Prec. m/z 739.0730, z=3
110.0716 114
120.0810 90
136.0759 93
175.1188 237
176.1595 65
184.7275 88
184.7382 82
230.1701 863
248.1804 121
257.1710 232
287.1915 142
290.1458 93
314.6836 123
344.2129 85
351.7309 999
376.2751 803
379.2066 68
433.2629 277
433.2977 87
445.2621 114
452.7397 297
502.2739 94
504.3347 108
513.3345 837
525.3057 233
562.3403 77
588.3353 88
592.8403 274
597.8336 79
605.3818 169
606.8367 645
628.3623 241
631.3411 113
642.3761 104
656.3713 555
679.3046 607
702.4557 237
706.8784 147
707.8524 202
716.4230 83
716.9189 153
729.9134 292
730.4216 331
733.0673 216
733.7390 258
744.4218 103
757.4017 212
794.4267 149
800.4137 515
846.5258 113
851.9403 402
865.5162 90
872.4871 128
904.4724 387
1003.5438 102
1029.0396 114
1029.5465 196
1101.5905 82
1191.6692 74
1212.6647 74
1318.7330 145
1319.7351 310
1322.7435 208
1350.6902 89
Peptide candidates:
* (tmt)-K(tmt)DYPSYVFEDHK(tmt) 0.99
PTMs: a TMT 6/10/11-plex tag on the N-terminus, a TMT 6/10/11-plex tag on K1 and a TMT 6/10/11-plex tag on K12
Formula: C95[13C]12H158N19[15N]3O28
Monoisotopic mass: 2214.1930 Da
Mass error: +1.9 ppm
Share of listed intensity explained: 58%
Bond coverage: 9 of 11
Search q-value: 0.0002
Protein: Small ribosomal subunit protein uS3 (rpsC, A0A6P1ZF95)
Species: Oceanidesulfovibrio marinus
Neutral mass: 2214.197 Da
Residues whose order the peaks leave open: K1-D2, P4-S5
Explained peaks:
  110.0716 H immonium
  120.0810 F immonium
  136.0759 Y immonium
  230.1701 cleaved tag
  257.1710 y2++
  314.6836 y3++
  351.7309 b2++
  376.2751 y1
  379.2066 y4++
  433.2629 b3++
  452.7397 y5++
  502.2739 y6++
  513.3345 y2
  525.3057 b5++
  597.8336 b6-H2O++
  606.8367 b6++
  628.3623 y3
  656.3713 b7++
  702.4557 b2
  733.0673 p-H2O+++
  757.4017 y4
  794.4267 b9++
  851.9403 b10++
  865.5162 b3
  904.4724 y5
  1003.5438 y6
  1212.6647 b6
  1350.6902 y9
Probable co-eluting peptide: (tmt)-GGTWLQTQK(tmt)/2 at m/z 738.93, with b2 344.2129, b3 445.2621, y2 504.3347, y3 605.3818, b4 631.3411, b5 744.4218, y5 846.5258, b6 872.4871, b8 1101.5905

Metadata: Derived from Oceanidesulfovibrio marinus. The sample: run type: fraction series; strain: CS1; material: cells. Proteins were subjected to digestion with trypsin. Fragmentation: HCD; instrument: Q Exactive Plus.